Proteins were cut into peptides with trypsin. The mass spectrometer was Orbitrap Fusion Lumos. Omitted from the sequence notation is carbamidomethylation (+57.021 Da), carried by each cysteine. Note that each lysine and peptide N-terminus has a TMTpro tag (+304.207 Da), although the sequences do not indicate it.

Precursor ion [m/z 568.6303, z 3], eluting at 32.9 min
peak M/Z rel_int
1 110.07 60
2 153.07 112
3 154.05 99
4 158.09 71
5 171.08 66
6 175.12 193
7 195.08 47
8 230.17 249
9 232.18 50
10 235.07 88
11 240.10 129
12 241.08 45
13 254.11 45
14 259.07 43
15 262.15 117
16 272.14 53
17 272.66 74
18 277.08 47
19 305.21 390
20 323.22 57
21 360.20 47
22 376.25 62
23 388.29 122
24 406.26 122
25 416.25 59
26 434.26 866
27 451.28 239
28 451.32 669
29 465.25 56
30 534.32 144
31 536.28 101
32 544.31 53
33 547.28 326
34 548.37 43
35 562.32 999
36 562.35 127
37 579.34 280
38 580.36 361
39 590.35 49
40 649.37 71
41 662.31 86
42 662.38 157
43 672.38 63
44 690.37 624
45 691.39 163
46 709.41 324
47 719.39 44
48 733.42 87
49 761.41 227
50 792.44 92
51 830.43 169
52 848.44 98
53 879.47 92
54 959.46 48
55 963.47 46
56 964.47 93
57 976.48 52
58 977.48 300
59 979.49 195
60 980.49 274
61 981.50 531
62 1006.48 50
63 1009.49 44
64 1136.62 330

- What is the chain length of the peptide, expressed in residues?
  It contains 9 residues.

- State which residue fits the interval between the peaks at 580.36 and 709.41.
  Observed difference: 129.05. Matching residue: glutamate (E). Residue mass: 129.04.

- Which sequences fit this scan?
    EQQASM[+15.9949]EEK - 0.99

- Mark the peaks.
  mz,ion
235.07,SM[+15.9949] internal
259.07,M[+15.9949]E-H2O internal
277.08,M[+15.9949]E internal
305.21,whole tag
406.26,a1
434.26,b1
451.32,y1
534.32,a2
544.31,b2-H2O
562.32,b2
562.35,y2-H2O
580.36,y2
662.38,a3
690.37,b3
691.39,y3-H2O
709.41,y3
733.42,a4
761.41,b4
792.44,y4-CH4SO
830.43,b5-H2O
848.44,b5
879.47,y5-CH4SO

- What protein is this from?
  Nucleoprotein TPR (Tpr, F6ZDS4), residues 340 to 348.

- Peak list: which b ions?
  b1, b2, b3, b4 and b5.

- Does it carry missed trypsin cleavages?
  No site was missed.

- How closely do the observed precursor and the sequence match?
  Compared with the calculated m/z (568.6304), the error amounts to -0.1 ppm.